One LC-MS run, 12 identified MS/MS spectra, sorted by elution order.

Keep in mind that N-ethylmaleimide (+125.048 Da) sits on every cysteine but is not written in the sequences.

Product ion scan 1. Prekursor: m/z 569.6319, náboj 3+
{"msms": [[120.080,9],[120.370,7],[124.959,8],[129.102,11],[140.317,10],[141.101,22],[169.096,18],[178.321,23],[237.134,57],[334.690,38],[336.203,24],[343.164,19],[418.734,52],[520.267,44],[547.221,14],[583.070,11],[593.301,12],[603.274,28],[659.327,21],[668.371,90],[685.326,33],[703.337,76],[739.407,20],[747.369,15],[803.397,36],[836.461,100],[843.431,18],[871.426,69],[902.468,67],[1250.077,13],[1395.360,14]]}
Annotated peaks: 129.102: y1-H2O | 141.101: int. PA-CO | 169.096: int. PA | 334.690: y6²⁺ | 343.164: b7-H2O²⁺ | 418.734: y8²⁺ | 520.267: b11²⁺ | 593.301: int. PAPAQQ | 659.327: b14-H2O²⁺ | 668.371: y6 | 685.326: b7-H2O | 703.337: b7 | 739.407: y7 | 836.461: y8 | 843.431: a9 | 871.426: b9
Proposed peptide: DRTASATPAPAPAQQPK (probable, 90%)
Modifications: none
Molecular formula: C72H119N23O25
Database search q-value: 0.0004

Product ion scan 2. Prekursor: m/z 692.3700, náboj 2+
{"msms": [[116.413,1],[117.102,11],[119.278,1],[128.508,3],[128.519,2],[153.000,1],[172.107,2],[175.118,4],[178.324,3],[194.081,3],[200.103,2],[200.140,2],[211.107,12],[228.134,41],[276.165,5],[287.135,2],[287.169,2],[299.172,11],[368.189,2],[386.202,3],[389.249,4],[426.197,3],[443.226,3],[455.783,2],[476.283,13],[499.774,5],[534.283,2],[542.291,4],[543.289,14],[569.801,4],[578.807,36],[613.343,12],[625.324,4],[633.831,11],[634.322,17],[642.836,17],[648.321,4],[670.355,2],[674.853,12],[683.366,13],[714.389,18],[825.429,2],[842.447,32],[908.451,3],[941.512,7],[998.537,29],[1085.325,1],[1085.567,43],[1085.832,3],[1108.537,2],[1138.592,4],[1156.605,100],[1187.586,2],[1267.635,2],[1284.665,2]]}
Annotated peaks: 172.107: int. QA-CO | 175.118: y1 | 200.103: int. QA | 200.140: a2 | 211.107: b2-NH3 | 228.134: b2 | 276.165: y2 | 287.135: int. QAS | 299.172: b3 | 368.189: b4-H2O | 386.202: b4 | 389.249: y3 | 426.197: b5-NH3 | 443.226: b5 | 476.283: y4 | 499.774: y9²⁺ | 534.283: y10-H2O²⁺ | 542.291: b6 | 543.289: y10²⁺ | 569.801: y11-H2O²⁺ | 578.807: y11²⁺ | 613.343: y5 | 633.831: y12-H2O²⁺ | 634.322: y12-NH3²⁺ | 642.836: y12²⁺ | 670.355: b7 | 683.366: precursor-H2O²⁺ | 714.389: y6 | 825.429: y7-NH3 | 842.447: y7 | 908.451: b9 | 941.512: y8 | 998.537: y9 | 1085.567: y10 | 1138.592: y11-H2O | 1156.605: y11 | 1267.635: y12-NH3 | 1284.665: y12
Proposed peptide: VQASGVQTHSLTR (confident, 99%)
Modifications: none
Molecular formula: C57H98N20O20
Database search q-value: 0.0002

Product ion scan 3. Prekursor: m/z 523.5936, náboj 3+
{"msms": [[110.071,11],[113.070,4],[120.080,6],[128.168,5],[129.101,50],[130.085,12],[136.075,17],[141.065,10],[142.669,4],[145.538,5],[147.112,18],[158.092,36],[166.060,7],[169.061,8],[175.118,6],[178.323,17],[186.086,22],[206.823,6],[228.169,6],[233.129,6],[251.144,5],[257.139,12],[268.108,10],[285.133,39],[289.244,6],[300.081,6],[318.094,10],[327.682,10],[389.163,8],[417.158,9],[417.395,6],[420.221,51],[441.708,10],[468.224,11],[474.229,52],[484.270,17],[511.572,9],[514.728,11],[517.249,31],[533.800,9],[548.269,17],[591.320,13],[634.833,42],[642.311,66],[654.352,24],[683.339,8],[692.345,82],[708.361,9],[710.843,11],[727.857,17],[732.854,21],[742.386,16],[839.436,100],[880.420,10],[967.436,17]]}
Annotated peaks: 158.092: a2 | 169.061: b2-NH3 | 175.118: y1 | 186.086: b2 | 228.169: int. VK | 251.144: y5²⁺ | 300.081: int. DSD-H2O | 318.094: int. DSD | 417.158: int. DSDV | 420.221: y9²⁺ | 484.270: y10²⁺ | 533.800: y11²⁺ | 591.320: y12²⁺ | 634.833: y13²⁺ | 683.339: y14-H2O²⁺ | 692.345: y14²⁺ | 727.857: y15²⁺ | 742.386: y8 | 839.436: y9
Proposed peptide: NADSDVKPPSGPAASR (confident, 99%)
Modifications: none
Molecular formula: C64H105N21O25
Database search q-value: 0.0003

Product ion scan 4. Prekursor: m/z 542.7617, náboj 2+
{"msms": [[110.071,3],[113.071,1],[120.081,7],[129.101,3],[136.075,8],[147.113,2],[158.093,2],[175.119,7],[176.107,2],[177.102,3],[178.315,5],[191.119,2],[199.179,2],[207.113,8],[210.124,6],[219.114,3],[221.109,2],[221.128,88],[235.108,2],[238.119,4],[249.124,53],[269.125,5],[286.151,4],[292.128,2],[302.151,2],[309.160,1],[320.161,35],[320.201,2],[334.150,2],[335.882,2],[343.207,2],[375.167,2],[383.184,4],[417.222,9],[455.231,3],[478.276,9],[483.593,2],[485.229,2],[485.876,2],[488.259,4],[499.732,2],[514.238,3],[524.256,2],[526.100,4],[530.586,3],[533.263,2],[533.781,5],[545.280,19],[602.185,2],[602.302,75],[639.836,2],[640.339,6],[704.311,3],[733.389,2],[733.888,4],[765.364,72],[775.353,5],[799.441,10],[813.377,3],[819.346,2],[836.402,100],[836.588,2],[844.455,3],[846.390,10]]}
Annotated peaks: 120.081: imm(F) | 136.075: imm(Y) | 158.093: y1-NH3 | 175.119: y1 | 191.119: int. FA-CO | 207.113: int. AY-CO | 219.114: int. FA | 221.128: a2 | 235.108: int. AY | 249.124: b2 | 292.128: int. AYG | 302.151: b3-H2O | 320.161: b3 | 383.184: y8²⁺ | 417.222: y4 | 488.259: y5 | 545.280: y6 | 602.302: y7 | 765.364: y8 | 836.402: y9
Proposed peptide: TFAYGGAGQGR (probable, 90%)
Modifications: none
Molecular formula: C47H69N15O15

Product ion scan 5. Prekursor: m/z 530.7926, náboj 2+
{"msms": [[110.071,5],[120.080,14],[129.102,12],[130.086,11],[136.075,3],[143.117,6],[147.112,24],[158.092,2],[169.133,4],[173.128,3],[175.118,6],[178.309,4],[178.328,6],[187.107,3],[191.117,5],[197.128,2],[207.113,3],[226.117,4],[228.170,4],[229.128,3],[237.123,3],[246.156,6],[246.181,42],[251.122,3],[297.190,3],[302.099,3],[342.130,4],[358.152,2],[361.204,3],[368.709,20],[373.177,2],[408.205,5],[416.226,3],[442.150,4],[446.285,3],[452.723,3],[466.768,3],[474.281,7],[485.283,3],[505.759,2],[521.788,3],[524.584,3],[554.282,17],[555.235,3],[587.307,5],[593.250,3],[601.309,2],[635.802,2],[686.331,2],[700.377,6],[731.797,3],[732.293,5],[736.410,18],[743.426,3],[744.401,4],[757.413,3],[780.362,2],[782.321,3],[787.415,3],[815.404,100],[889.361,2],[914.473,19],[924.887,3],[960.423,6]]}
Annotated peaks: 120.080: imm(F) | 129.102: y1-H2O | 130.086: y1-NH3 | 147.112: y1 | 228.170: y2-H2O | 229.128: b4-NH3²⁺ | 246.181: y2 | 342.130: int. PED | 408.205: b7²⁺ | 446.285: a4 | 474.281: b4 | 521.788: precursor-H2O²⁺ | 587.307: y5 | 700.377: b6 | 757.413: y7 | 815.404: b7 | 914.473: b8
Proposed peptide: FRGIPEDVK (confident, 99%)
Modifications: none
Molecular formula: C48H77N13O14
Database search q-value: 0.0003

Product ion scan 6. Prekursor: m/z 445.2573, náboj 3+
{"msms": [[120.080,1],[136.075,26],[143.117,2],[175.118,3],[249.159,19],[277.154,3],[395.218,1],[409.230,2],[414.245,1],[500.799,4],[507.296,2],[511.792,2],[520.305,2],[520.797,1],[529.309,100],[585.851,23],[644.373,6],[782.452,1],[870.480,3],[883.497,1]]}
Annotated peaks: 136.075: imm(Y) | 175.118: y1 | 249.159: a2 | 277.154: b2 | 414.245: int. GISR | 500.799: y9²⁺ | 520.305: y10-H2O²⁺ | 520.797: b10-H2O²⁺ | 529.309: y10²⁺ | 585.851: y11²⁺ | 644.373: y6 | 870.480: b8-H2O
Proposed peptide: YLGISRPTVATR (probable, 90%)
Modifications: none
Molecular formula: C59H100N18O17
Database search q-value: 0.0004

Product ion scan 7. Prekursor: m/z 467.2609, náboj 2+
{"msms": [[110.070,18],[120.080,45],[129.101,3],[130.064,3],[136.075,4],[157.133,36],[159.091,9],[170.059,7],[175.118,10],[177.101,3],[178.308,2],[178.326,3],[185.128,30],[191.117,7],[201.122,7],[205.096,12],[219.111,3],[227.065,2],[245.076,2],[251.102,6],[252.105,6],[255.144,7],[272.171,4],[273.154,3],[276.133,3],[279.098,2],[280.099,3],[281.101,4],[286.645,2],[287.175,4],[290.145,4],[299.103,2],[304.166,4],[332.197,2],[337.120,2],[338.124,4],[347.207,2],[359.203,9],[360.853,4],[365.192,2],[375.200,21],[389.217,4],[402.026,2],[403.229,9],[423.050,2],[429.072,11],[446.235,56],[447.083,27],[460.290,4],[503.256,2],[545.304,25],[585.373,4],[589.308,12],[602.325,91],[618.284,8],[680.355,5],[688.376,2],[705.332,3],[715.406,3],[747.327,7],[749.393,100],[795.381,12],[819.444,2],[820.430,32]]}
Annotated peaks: 120.080: imm(F) | 157.133: a2 | 175.118: y1 | 177.101: int. FG-CO | 185.128: b2 | 191.117: int. AF-CO | 205.096: int. FG | 219.111: int. AF | 255.144: y2-NH3 | 272.171: y2 | 273.154: y5²⁺ | 276.133: int. AFG | 304.166: int. FGV | 332.197: b3 | 359.203: y3 | 375.200: y7²⁺ | 389.217: b4 | 446.235: y4 | 545.304: y5 | 602.325: y6 | 749.393: y7 | 820.430: y8
Proposed peptide: LAFGVSSPR (confident, 99%)
Modifications: none
Molecular formula: C42H68N12O12
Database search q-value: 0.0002

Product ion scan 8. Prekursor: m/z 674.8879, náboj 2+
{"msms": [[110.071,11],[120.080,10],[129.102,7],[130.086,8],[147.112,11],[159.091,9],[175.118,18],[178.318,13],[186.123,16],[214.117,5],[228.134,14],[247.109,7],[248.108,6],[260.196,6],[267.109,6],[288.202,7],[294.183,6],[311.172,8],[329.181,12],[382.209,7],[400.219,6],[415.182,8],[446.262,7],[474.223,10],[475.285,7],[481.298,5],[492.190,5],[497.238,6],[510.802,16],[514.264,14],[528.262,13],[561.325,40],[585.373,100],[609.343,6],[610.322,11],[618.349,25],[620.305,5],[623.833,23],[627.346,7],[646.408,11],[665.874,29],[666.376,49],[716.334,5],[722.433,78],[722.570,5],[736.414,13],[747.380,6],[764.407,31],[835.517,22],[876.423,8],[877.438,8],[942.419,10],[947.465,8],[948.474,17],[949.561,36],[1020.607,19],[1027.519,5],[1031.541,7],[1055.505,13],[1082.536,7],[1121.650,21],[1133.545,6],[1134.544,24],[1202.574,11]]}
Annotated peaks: 110.071: imm(H) | 175.118: y1 | 228.134: b2 | 288.202: y2 | 311.172: b3-H2O | 329.181: b3 | 382.209: b4-H2O | 400.219: b4 | 475.285: y8²⁺ | 497.238: b5-NH3 | 510.802: y9²⁺ | 514.264: b5 | 561.325: y10²⁺ | 585.373: y5 | 609.343: b6-H2O | 610.322: b6-NH3 | 618.349: y11²⁺ | 627.346: b6 | 665.874: precursor-H2O²⁺ | 666.376: precursor-NH3²⁺ | 722.433: y6 | 736.414: a7 | 747.380: b7-NH3 | 764.407: b7 | 835.517: y7 | 949.561: y8 | 1020.607: y9 | 1121.650: y10
Proposed peptide: LNTANIHPSILR (confident, 99%)
Modifications: none
Molecular formula: C59H101N19O17
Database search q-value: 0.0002

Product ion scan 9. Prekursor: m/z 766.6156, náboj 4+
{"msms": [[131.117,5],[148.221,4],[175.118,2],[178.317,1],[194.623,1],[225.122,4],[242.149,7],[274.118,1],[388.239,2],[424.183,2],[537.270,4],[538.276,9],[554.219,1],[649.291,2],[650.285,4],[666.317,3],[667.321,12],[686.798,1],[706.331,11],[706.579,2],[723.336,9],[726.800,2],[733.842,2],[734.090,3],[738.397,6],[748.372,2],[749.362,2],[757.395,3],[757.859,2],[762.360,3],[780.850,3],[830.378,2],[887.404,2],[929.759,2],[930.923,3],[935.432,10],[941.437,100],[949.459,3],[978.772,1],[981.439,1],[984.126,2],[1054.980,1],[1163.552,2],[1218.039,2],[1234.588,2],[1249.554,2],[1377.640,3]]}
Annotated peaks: 175.118: y1 | 194.623: y3²⁺ | 225.122: b2-NH3 | 242.149: b2 | 388.239: y3 | 706.331: y24⁴⁺ | 706.579: y24⁴⁺ 13C | 723.336: y12²⁺ | 762.360: precursor-NH3⁴⁺ | 780.850: y13²⁺ | 830.378: y14²⁺ | 887.404: y15²⁺ | 930.923: y16²⁺ | 941.437: y24³⁺ | 981.439: y17²⁺ | 984.126: y25³⁺ | 1054.980: y18²⁺ | 1249.554: y21²⁺
Proposed peptide: LQPARPYEFTSNVDHFGWQTGEDGRR (probable, 90%)
Modifications: none
Molecular formula: C135H195N41O42
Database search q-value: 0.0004

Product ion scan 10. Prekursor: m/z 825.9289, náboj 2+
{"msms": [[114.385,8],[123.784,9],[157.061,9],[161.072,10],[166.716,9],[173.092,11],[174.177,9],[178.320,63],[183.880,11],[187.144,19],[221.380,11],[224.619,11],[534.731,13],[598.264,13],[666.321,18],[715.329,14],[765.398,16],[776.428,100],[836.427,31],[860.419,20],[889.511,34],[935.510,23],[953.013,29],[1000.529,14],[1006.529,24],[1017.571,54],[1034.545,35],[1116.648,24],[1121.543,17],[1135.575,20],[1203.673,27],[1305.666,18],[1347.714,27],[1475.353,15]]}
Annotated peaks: 173.092: b2 | 776.428: y7 | 889.511: y8 | 1017.571: y9 | 1116.648: y10 | 1203.673: y11 | 1347.714: y13
Proposed peptide: TAMGSSVQLPAYNLAK (probable, 90%)
Modifications: none
Molecular formula: C72H119N19O23S
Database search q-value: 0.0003
Probable second peptide in the scan: TNEGLEAVAVTGGEFR (2+), giving 666.321: y6 | 715.329: b7 | 836.427: y8 | 1006.529: y10 | 1135.575: y11

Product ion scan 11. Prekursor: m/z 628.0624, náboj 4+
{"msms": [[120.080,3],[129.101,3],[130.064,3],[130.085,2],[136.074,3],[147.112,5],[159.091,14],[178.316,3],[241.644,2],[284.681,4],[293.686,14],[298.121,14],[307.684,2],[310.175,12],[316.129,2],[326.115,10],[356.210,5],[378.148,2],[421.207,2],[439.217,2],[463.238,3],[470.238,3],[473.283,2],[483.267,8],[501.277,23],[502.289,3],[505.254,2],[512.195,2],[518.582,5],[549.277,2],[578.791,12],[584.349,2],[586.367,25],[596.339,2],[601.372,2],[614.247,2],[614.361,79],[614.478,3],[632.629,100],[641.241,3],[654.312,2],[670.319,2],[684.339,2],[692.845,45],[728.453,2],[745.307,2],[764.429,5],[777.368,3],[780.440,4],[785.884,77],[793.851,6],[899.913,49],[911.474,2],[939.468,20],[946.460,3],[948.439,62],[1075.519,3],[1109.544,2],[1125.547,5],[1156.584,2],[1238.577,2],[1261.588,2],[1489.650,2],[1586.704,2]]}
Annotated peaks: 120.080: imm(F) | 129.101: y1-H2O | 130.085: y1-NH3 | 136.074: imm(Y) | 147.112: y1 | 159.091: imm(W) | 298.121: int. PC-CO | 307.684: b6²⁺ | 310.175: y2 | 316.129: int. WE | 326.115: int. PC | 356.210: b7²⁺ | 421.207: y3-H2O | 439.217: y3 | 470.238: b8²⁺ | 473.283: a5 | 483.267: b5-H2O | 501.277: b5 | 505.254: y8²⁺ | 512.195: int. PCW | 578.791: y9²⁺ | 586.367: a6 | 614.361: b6 | 632.629: y14³⁺ | 641.241: int. PCWE | 654.312: y5 | 670.319: y15³⁺ | 692.845: y11²⁺ | 777.368: y12-NH3²⁺ | 785.884: y12²⁺ | 899.913: y13²⁺ | 911.474: a8 | 939.468: b8 | 948.439: y14²⁺ | 1125.547: b9
Proposed peptide: ARVSSLPCWEVFRAQSQEYK (confident, 99%)
Modifications: only the fixed ones
Molecular formula: C112H169N31O33S
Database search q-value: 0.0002

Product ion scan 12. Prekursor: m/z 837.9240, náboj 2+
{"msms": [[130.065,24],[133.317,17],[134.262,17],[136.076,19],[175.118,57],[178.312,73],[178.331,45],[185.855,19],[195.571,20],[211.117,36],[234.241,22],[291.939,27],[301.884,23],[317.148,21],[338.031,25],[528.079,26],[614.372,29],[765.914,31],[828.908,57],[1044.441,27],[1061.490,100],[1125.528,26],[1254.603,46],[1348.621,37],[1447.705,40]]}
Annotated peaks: 175.118: y1 | 211.117: b2-NH3 | 614.372: b6 | 828.908: precursor-H2O²⁺ | 1044.441: y7-NH3 | 1061.490: y7 | 1254.603: b10 | 1348.621: y10 | 1447.705: y11
Proposed peptide: ARVSSLPCWEVFR (probable, 90%)
Modifications: only the fixed ones
Molecular formula: C76H115N21O20S
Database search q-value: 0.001

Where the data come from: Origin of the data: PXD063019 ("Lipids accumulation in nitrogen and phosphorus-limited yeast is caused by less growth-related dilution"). Organisms in this study: Yarrowia lipolytica and Rhodotorula toruloides. Protease: trypsin. Frag. method: HCD.